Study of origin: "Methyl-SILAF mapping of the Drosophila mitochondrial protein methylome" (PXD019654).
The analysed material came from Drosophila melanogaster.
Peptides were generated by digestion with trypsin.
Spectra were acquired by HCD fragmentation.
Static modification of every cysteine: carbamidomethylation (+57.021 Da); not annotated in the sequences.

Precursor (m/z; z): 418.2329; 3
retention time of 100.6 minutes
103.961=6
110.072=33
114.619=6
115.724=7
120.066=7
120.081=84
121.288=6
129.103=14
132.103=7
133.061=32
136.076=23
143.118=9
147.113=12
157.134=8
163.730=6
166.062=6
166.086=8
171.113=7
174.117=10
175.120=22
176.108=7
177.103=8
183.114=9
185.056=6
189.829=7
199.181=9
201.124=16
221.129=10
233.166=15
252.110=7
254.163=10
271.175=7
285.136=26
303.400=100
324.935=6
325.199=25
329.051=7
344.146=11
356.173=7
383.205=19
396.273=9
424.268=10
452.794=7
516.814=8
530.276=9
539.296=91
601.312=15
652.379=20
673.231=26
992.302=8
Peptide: RPAVDLAFHNL [very high]
Mods: none; Elemental formula: C57H89N17O15; Error: +3.6 ppm; Matched intensity: 41%; Bond coverage: 8 of 10; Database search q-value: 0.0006; Cleavage: one end was not made by the enzyme; Order taken from the database: R1-P2, H9-N10
Interpreted peaks: 539.296 b5, 120.081 imm. F, 110.072 imm. H, 325.199 b3, 652.379 b6, 383.205 y3, 601.312 y5, 424.268 b4, 254.163 b2, 396.273 a4, 530.276 y4, 132.103 y1, 356.173 int AFH